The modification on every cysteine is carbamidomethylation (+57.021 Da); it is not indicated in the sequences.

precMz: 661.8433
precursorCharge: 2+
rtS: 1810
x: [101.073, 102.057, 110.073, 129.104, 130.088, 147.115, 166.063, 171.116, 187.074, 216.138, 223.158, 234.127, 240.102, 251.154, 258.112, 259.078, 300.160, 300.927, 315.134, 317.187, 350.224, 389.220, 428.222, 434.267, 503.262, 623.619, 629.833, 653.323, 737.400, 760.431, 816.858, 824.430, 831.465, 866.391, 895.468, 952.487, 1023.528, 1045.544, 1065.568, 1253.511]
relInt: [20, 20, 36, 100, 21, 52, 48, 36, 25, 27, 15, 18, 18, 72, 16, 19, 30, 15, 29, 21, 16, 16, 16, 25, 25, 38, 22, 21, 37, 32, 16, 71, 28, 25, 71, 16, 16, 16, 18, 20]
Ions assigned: 101.073 [immonium Q], 102.057 [immonium E], 129.104 [y(1)-H2O], 130.088 [y(1)-NH3], 147.115 [y(1)], 171.116 [b(2)], 300.160 [b(3)], 315.134 [int. GEQ], 428.222 [b(4)], 434.267 [y(4)], 503.262 [y(10)-H2O++], 737.400 [y(7)], 760.431 [y(8)-CH4SO], 824.430 [y(8)], 831.465 [y(9)-CH4SO], 895.468 [y(9)], 1023.528 [y(10)]
Candidate: LGEQASGM(ox)VSTVK
Match probability: 99%
Calculated monoisotopic mass: 1321.6548 Da | Matched intensity: 53% | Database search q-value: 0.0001 | Observed mass: 1321.672 Da | Order taken from the database: L1-G2, G7-V9, S10-V12

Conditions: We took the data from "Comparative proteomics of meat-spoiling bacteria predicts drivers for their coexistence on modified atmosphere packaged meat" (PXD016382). Sample details: material: bacterial cells; medium: meat simulation medium; time: exponential growth phase. The peptides come from proteins digested with trypsin. Recorded with HCD fragmentation (instrument: Q Exactive HF-X).